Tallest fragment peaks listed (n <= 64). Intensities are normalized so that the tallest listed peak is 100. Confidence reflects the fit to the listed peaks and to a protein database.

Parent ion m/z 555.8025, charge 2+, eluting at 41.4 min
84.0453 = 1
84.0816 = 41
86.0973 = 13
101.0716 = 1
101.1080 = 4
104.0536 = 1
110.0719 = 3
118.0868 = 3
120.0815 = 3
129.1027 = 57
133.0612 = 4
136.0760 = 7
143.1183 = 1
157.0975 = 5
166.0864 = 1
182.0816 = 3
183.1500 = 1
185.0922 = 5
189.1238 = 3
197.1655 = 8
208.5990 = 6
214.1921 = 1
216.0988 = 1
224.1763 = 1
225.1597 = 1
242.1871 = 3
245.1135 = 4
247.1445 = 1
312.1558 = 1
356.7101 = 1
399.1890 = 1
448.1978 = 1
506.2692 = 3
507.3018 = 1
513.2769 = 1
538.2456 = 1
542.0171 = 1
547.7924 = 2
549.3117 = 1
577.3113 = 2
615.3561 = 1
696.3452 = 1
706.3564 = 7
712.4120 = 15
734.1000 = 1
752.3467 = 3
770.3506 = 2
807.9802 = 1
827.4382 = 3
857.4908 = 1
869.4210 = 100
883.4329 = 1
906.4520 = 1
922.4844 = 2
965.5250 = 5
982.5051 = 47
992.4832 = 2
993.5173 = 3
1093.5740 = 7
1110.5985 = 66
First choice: KIYERTMAV
Probability correct: 0.99
Could also be: none close
Chemical formula: C49H83N13O14S | Theoretical neutral mass: 1109.5903 Da | Error: +0.1 ppm | Intensity explained: 66% | From protein: NADH dehydrogenase [ubiquinone] 1 beta subcomplex subunit 5, mitochondrial (NDUFB5, O43674) | Location: 131-139 | Protein's organism: Homo sapiens | Residues whose order the peaks leave open: R5-M7
Fragment annotation:
| m/z | ion |
|---|---|
| 869.4210 | y7 |
| 1110.5985 | parent |
| 982.5051 | y8 |
| 84.0816 | immonium K-17 |
| 86.0973 | immonium L/I |
| 706.3564 | y6 |
| 136.0760 | immonium Y |
| 965.5250 | a8 |
| 101.1080 | a1 |
| 993.5173 | b8 |
| 242.1871 | b2 |
| 189.1238 | y2 |
| 118.0868 | y1 |
| 577.3113 | y5 |
| 922.4844 | b7 |
| 224.1763 | b2-18 |
| 214.1921 | a2 |
| 104.0536 | immonium M |
| 225.1597 | b2-17 |
| 84.0453 | immonium E-18 |

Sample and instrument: Organism of origin: Homo sapiens. Experimental condition: material: ovarian tumor tissue; clinical group: high-grade serous ovarian carcinoma; extract: MHC class I immunoprecipitated peptides (W6/32). These are peptides measured without any protease digest. Data were collected on Q Exactive HF.